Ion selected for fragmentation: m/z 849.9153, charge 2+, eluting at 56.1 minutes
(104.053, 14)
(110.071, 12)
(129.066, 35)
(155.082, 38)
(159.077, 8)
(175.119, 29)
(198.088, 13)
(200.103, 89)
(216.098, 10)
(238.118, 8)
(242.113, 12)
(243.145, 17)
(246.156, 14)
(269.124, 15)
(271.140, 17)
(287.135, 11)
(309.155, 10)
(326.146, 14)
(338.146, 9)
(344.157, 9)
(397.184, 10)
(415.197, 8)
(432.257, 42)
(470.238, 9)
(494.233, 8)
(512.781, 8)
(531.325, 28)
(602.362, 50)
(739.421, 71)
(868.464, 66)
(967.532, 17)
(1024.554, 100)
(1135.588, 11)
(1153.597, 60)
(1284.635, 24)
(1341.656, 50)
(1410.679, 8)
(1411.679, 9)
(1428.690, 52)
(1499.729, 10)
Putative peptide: AGAASGMEGVEHAVSVAR, high
Formula: C69H115N23O25S | Theoretical neutral mass: 1697.8155 Da | Precursor mass error: +0.3 ppm | Matched intensity: 88% | Cleavages seen: 15 of 17 | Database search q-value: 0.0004 | Protein: Plant-type L-asparaginase (JK351_04110, A0A8T5BZ86) | Residues whose order the peaks leave open: A1-G2, S15-V16
What each peak is:
imm(M)	104.053
imm(H)	110.071
b2	129.066
int AS	159.077
y1	175.119
int ASG-H2O	198.088
b3	200.103
int ASG	216.098
a4	243.145
y2	246.156
b4	271.140
int GAAS	287.135
int EHA	338.146
b6-H2O	397.184
b6	415.197
y4	432.257
y10++	512.781
y5	531.325
y6	602.362
y7	739.421
y8	868.464
y9	967.532
y10	1024.554
y11-H2O	1135.588
y11	1153.597
y12	1284.635
y13	1341.656
y14-H2O	1410.679
y14-H2O iso1	1411.679
y14	1428.690
y15	1499.729

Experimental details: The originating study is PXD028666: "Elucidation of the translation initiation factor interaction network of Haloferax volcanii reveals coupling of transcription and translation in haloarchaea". The sample was taken from Haloferax volcanii. Sample details: material: cytoplasmic extract, nickel affinity eluate; extract: His6-tag co-affinity isolation, tryptic digest. Proteolytic enzyme: trypsin. Setup: LTQ Orbitrap Velos, HCD.